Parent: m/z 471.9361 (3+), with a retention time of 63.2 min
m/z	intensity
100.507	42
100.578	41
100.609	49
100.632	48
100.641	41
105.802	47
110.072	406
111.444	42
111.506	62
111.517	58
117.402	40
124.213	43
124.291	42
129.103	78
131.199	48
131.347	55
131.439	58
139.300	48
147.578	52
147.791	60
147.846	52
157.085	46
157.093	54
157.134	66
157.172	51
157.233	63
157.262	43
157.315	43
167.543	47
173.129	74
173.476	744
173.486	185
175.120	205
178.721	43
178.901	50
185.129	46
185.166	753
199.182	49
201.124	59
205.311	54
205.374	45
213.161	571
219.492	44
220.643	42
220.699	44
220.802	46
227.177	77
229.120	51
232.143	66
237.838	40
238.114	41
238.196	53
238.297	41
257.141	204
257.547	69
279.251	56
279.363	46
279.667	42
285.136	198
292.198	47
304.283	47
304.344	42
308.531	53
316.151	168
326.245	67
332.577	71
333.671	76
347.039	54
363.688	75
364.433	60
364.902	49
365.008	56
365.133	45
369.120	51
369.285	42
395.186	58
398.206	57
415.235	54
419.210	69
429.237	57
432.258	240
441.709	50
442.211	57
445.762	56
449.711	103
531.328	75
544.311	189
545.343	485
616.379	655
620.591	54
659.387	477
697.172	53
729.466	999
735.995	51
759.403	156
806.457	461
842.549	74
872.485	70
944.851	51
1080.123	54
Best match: LSDILLNTPDGKK [good, 90%]
Modified residues: none
Precursor mass error: -0.7 ppm
Protein's organism: Nitratidesulfovibrio vulgaris
Measured neutral mass: 1412.786 Da
Fragment ions: y1-H2O = 129.103, a2 = 173.129, b2 = 201.124, b3 = 316.151, b4 = 429.237, y5 = 544.311, y7 = 759.403, y8 = 872.485
Further peaks fit a co-eluting peptide: VLIAITGVR/2 at m/z 471.31, with y1 = 175.120, b2 = 213.161, b3 = 326.245, y4 = 432.258, y5 = 545.343, y6 = 616.379, y7 = 729.466, y8 = 842.549

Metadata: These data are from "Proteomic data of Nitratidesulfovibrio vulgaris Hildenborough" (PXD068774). The sample analysed here came from Nitratidesulfovibrio vulgaris str. Hildenborough. Sample details: strain: Hildenborough DSM 644; material: whole cell pellet; treatment: no sulfamethoxazole; dose: 0 µM; medium: hydrogen, acetate, sulfate; time: day 31, late stationary phase; extract: tryptic digest of crude extract. The protease used was trypsin. The fragmentation method was HCD, and the measurements were made on Orbitrap Fusion.